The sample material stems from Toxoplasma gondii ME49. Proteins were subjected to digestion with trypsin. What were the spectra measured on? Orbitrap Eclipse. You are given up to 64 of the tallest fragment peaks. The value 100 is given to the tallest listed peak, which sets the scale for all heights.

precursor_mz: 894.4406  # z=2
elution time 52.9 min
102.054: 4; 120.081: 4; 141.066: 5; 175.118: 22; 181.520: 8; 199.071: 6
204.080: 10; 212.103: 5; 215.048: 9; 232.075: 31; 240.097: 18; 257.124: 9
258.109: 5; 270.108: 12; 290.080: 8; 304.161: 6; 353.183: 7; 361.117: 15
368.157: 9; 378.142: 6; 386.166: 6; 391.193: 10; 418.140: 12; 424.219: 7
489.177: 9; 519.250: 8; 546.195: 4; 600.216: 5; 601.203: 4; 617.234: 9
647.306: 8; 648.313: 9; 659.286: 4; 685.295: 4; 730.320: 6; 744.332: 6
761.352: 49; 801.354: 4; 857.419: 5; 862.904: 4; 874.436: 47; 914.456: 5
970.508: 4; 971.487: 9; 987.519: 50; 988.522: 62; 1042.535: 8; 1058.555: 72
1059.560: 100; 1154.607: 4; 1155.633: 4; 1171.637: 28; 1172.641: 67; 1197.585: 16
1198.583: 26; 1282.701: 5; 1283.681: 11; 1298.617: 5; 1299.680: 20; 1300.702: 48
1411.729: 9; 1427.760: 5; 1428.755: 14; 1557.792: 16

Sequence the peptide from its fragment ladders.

A neutral mass of 1786.867 Da follows from the precursor at m/z 894.4406 with charge 2+.

y series, read from the C-terminus, starting from water plus a proton (19.018):
y1 175.118: +156.100 = R
y2 304.161: +129.043 = E
y3 391.193: +87.032 = S
y4 519.250: +128.057 = Q
y5 647.306: +128.056 = Q
y6 761.352: +114.046 = N
y7 874.436: +113.084 = L/I
y8 987.519: +113.083 = L/I
y9 1058.555: +71.036 = A
y10 1171.637: +113.082 = L/I
y12 1427.760: +256.123 = possibly Q + Q
The last y ion falls 360.11 short of MH+, which corresponds to a gap that this step does not resolve

b ladder, starting at 1.007 for a proton, read from the N-terminus:
b2 232.075: +231.068 = a gap that could be A + C(+57.02)
b3 361.117: +129.042 = E
b4 489.177: +128.060 = Q
b5 617.234: +128.057 = Q
b6 730.320: +113.086 = L/I
b7 801.354: +71.034 = A

Putting the steps together: (231.068 Da)EQQLALLNQQSER. This is not a full sequence. Read L as L or I.

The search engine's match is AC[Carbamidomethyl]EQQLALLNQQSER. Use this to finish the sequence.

231.068 = AC[Carbamidomethyl] (calculated 231.068)
Peptide mass: 1786.863 Da (calculated).

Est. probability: 0.99
Explained peaks:
Imm-E: 102.05
y1: 175.12
a2: 204.08
b2: 232.08
EQ-H2O internal: 240.10
QQ internal: 257.12
EQ internal: 258.11
C[Carbamidomethyl]E internal: 290.08
y2: 304.16
b3: 361.12
EQQ-H2O internal: 368.16
EQQ internal: 386.17
y3: 391.19
C[Carbamidomethyl]EQ internal: 418.14
b4: 489.18
y4: 519.25
C[Carbamidomethyl]EQQ internal: 546.20
b5: 617.23
y5: 647.31
b6: 730.32
y6-NH3: 744.33
y6: 761.35
b7: 801.35
y7: 874.44
y8: 987.52
y8 M+1: 988.52
y9: 1058.56
y10-NH3: 1154.61
y10: 1171.64
y12: 1427.76